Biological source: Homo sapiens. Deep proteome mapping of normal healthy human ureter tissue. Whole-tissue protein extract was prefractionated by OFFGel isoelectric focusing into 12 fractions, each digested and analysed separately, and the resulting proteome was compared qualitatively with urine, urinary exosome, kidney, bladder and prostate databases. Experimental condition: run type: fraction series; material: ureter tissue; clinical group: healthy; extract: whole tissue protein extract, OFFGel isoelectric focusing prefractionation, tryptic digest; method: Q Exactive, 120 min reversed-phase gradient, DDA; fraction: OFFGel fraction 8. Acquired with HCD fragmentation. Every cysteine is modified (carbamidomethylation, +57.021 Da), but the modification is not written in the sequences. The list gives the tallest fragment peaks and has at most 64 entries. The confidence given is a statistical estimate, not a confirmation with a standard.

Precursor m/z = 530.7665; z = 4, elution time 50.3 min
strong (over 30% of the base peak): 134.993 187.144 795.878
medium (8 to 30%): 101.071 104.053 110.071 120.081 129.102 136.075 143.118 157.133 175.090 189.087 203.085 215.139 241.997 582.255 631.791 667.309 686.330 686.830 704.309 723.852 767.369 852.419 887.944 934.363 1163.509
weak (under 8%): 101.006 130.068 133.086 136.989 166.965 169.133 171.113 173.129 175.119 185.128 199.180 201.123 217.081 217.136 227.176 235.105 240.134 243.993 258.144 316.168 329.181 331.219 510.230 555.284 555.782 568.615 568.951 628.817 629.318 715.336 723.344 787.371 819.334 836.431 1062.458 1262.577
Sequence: TLMALGSLAVTKN[Deamidated]DGHYRGD, confident
Modifications: deamidation on N13
Monoisotopic mass: 2119.0368 Da
Precursor error: +0.0 ppm
Explained intensity: 65%
Bond coverage: 14 of 19
Protein match: Transgelin (TAGLN, Q01995)
Residues: 129-148
Observed mass: 2119.037 Da
Order taken from the database: T1-L2, G15-H16, Y17-D20
Annotation:
510.23 y4
704.31 y6
819.33 y7
934.36 y8
1062.46 y9
1163.51 y10
582.26 y10++
1262.58 y11
631.79 y11++
667.31 y12++
723.85 y13++
767.37 y14++
795.88 y15++
852.42 y16++
568.62 y16+++
887.94 y17++
215.14 b2
715.34 y13-NH3++
787.37 y15-NH3++
187.14 a2
143.12 LG-CO internal
157.13 AL-CO internal
171.11 LG internal
173.13 SL-CO internal
175.09 MA-CO internal
185.13 AL internal
201.12 SL internal
203.09 MA internal
240.13 LGS-H2O internal
258.14 LGS internal
316.17 LMA internal
329.18 ALGS internal
104.05 immonium M
110.07 immonium H
136.08 immonium Y
568.95 y16+++ isotope